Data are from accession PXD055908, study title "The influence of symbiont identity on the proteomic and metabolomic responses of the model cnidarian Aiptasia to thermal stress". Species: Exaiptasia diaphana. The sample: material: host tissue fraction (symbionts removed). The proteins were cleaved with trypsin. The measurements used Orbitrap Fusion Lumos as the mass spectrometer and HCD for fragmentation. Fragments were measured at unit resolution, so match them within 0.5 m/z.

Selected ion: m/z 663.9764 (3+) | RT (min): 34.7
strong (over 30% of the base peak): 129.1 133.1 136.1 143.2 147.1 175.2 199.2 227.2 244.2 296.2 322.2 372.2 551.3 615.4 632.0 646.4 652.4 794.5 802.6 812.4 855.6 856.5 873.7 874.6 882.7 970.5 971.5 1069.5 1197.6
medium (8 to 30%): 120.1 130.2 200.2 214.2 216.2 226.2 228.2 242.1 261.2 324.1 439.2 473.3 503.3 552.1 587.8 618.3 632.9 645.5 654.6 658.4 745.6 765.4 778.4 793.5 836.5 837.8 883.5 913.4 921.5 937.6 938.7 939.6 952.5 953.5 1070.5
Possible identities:
1. ILC[Carbamidomethyl]YDKQVGTC[Carbamidomethyl]NTDFR, 99%
Modified residues: carbamidomethylation on C3 and carbamidomethylation on C11 | Chemical formula: C84H132N24O28S2 | Mass error: -0.5 ppm | Intensity explained: 42% | Bond coverage: 10 of 15 | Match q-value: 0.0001 | Source protein: Uncharacterized protein (A0A913Y3T8) | Position in protein: 122-137 | Residues whose order the peaks leave open: Y4-K6, N12-D14
Ion assignments: 970.5 y8, 199.2 a2, 322.2 y2, 882.7 y14^2+, 1069.5 y9, 971.5 y8 isotope, 1197.6 y10, 175.2 y1, 812.4 y6, 227.2 b2, 136.1 imm. Y, 802.6 y13^2+, 652.4 y5, 913.4 y7, 765.4 a6, 793.5 b6 or y13-H2O^2+, 921.5 b7, 1070.5 y9 isotope, 654.6 y11-H2O^2+, 120.1 imm. F, 952.5 y8-H2O